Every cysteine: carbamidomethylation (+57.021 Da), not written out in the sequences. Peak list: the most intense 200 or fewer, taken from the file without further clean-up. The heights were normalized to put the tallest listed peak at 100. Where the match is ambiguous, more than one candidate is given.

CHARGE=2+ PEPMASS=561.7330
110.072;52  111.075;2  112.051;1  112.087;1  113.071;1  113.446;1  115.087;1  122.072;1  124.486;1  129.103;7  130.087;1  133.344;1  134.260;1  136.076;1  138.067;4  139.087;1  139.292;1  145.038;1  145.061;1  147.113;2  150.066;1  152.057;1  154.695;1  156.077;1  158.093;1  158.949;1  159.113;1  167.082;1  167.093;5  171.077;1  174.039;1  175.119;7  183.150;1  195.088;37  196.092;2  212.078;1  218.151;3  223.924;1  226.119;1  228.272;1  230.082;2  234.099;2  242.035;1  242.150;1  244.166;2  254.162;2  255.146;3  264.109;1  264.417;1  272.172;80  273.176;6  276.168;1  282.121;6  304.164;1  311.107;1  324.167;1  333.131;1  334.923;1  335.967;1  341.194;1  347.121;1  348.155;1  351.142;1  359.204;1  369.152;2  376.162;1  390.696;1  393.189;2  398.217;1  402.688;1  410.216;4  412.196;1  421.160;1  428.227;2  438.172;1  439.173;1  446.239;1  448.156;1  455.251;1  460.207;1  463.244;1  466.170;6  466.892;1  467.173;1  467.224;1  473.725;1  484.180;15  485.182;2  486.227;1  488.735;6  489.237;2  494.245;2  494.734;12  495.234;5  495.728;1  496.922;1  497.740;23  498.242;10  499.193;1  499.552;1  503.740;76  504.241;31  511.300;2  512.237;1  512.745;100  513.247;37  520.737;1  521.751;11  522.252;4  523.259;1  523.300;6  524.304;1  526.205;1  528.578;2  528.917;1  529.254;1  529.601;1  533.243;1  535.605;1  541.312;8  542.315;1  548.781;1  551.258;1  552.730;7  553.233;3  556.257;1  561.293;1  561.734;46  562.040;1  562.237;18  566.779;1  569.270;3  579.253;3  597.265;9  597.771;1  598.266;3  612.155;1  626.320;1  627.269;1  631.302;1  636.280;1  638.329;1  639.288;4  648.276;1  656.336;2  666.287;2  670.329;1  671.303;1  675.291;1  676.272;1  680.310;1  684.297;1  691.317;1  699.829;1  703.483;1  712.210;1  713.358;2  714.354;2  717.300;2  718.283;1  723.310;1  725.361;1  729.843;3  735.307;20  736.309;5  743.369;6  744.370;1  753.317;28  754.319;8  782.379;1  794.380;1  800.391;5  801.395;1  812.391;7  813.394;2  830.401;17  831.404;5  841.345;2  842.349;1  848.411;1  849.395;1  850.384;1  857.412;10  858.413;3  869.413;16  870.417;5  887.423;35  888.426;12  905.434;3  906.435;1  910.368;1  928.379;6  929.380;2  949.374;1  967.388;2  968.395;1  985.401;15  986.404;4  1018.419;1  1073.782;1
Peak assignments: y1 (175.12), y2 (272.17), y3 (439.17), y4 (526.21), y5 (639.29), y7 (841.35), y8 (928.38), y9 (985.40), b2 (195.09), b3 (282.12), b4 (369.15), b5 (484.18), b6 (597.27), b7 (684.30), y1-NH3 (158.09), y2-H2O (254.16), y2-NH3 (255.15), y3-H3PO4 (341.19), y3-H2O (421.16), y4-H3PO4 (428.23), y5-H3PO4 (541.31), y6-H3PO4 (656.34), y7-H3PO4 (743.37), y8-H3PO4 (830.40), y8-H2O (910.37), y9-H3PO4 (887.42), y9-H2O (967.39), b3-H2O (264.11), b4-H2O (351.14), b5-H2O (466.17), b6-H2O (579.25), b7-H2O (666.29), b8-H3PO4 (753.32), a2 (167.09), a6 (569.27), precursor-H3PO4²⁺ (512.75), precursor-H2O²⁺ (552.73), precursor²⁺ (561.73), internal GS (145.06), internal GSSD (347.12), imm. H (110.07), imm. R-NH3 (112.09), imm. H isotope (111.08), b2 isotope (196.09), y2 isotope (273.18), b5-H2O isotope (467.17), b5 isotope (485.18), precursor-H3PO4²⁺ isotope (513.25), y5-H3PO4 isotope (542.32), precursor-H2O²⁺ isotope (553.23), precursor²⁺ isotope (562.24), b6 isotope (598.27), y7-H3PO4 isotope (744.37), b8-H3PO4 isotope (754.32), y8-H3PO4 isotope (831.40), y7 isotope (842.35), y9-H3PO4 isotope (888.43), y8 isotope (929.38), y9-H2O isotope (968.40), y9 isotope (986.40)
Top candidate: HGSSDISS(ph)PR - very strong, 98%
Modified residues: phosphorylation on S8
Calculated mass: 1121.4503 Da
Error: +1.1 ppm
Share of listed intensity explained: 63%
Backbone bonds with an ion: 9 of 9
Neutral mass: 1121.451 Da
Order not fixed by the main ion series: none

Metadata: Species in the dataset: Saccharomyces cerevisiae and Homo sapiens. Recorded for this sample: extract: phosphopeptides (Fe(III)-IMAC enrichment). Measurements were performed with Orbitrap Fusion Lumos as the instrument.